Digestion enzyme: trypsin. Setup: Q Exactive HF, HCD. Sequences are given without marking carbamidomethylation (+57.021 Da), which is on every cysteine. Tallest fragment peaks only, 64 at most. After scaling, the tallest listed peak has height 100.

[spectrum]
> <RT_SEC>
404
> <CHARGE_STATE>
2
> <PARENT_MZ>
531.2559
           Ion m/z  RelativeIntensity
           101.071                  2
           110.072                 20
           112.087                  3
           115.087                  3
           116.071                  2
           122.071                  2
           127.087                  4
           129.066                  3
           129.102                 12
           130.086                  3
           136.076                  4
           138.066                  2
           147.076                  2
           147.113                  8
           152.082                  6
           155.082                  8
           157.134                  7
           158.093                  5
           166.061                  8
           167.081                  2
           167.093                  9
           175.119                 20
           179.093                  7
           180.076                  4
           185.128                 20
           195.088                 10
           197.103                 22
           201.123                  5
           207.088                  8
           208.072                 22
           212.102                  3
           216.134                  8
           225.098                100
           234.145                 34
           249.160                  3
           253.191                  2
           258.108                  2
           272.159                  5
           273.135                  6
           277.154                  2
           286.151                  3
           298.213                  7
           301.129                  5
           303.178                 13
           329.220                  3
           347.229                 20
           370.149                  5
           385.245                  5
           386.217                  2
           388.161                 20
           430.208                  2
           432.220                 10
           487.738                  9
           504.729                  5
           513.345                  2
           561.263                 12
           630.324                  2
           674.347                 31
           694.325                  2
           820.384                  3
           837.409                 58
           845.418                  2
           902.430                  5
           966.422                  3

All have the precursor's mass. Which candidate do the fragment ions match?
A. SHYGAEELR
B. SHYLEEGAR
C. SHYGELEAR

B

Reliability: confident, 99%
Peak identities: b2 = 225.098, y7 = 837.409, y6 = 674.347, a2 = 197.103, immonium H = 110.072, b3 = 388.161, y1 = 175.119, y3 = 303.178, y5 = 561.263, y4 = 432.220, y8++ = 487.738, b2-H2O = 207.088, int HY-CO = 273.135, y1-NH3 = 158.093, int HY = 301.129, b3-H2O = 370.149, immonium Y = 136.076, y3-NH3 = 286.151, y7-NH3 = 820.384, int GA = 129.066, immonium R-NH3 = 112.087, int YL-CO = 249.160, int YL = 277.154, int GA-CO = 101.071, int EGA = 258.108